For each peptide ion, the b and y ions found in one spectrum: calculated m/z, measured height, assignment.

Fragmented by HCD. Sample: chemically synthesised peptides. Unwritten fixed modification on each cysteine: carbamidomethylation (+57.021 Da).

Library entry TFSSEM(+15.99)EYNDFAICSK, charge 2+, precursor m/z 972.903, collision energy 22
147.113: 2 <y1>
234.145: 19 <y2>
249.123: 17 <b2>
336.155: 10 <b3>
394.175: 100 <y3>
507.260: 38 <y4>
552.230: 8 <b5>
578.297: 33 <y5>
697.292: 9 <y11++>
699.265: 5 <b6>
725.365: 19 <y6>
761.813: 4 <y12++>
805.329: 9 <y13++>
828.308: 12 <b7>
840.392: 17 <y7>
848.845: 59 <y14++>
922.379: 5 <y15++>
954.435: 34 <y8>
991.371: 9 <b8>
1105.414: 3 <b9>
1117.498: 37 <y9>
1220.441: 11 <b10>
1246.541: 25 <y10>
1367.510: 4 <b11>
1393.576: 26 <y11>
1438.547: 15 <b12>
1522.619: 12 <y12>
1551.631: 23 <b13>
1609.651: 15 <y13>
1696.683: 12 <y14>

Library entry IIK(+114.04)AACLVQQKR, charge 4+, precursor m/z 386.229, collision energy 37
175.119: 50 <y1>
227.175: 7 <b2>
280.169: 2 <y4++>
303.214: 13 <y2>
329.703: 10 <y5++>
431.272: 33 <y3>
466.261: 13 <y7++>
501.779: 8 <y8++>
537.298: 5 <y9++>
559.331: 100 <y4>
658.399: 75 <y5>
771.484: 32 <y6>
931.514: 15 <y7>
1002.551: 13 <y8>
1073.588: 10 <y9>

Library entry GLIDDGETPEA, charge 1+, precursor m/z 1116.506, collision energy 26
171.113: 6 <b2>
219.098: 2 <y2>
284.197: 9 <b3>
316.150: 99 <y3>
399.224: 8 <b4>
417.198: 80 <y4>
514.251: 13 <b5>
546.241: 1 <y5>
571.272: 8 <b6>
603.262: 7 <y6>
700.315: 27 <b7>
718.289: 3 <y7>
801.362: 100 <b8>
833.316: 3 <y8>
898.415: 4 <b9>
946.400: 3 <y9>
1027.458: 11 <b10>

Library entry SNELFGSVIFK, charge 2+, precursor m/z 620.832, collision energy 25
147.113: 5 <y1>
202.082: 39 <b2>
294.181: 13 <y2>
331.125: 61 <b3>
399.231: 3 <y7++>
407.265: 6 <y3>
444.209: 24 <b4>
506.334: 3 <y4>
520.295: 1 <y9++>
577.316: 1 <y10++>
591.277: 7 <b5>
593.366: 6 <y5>
650.387: 60 <y6>
797.456: 100 <y7>
834.399: 1 <b8>
910.540: 37 <y8>
947.483: 1 <b9>
1039.582: 23 <y9>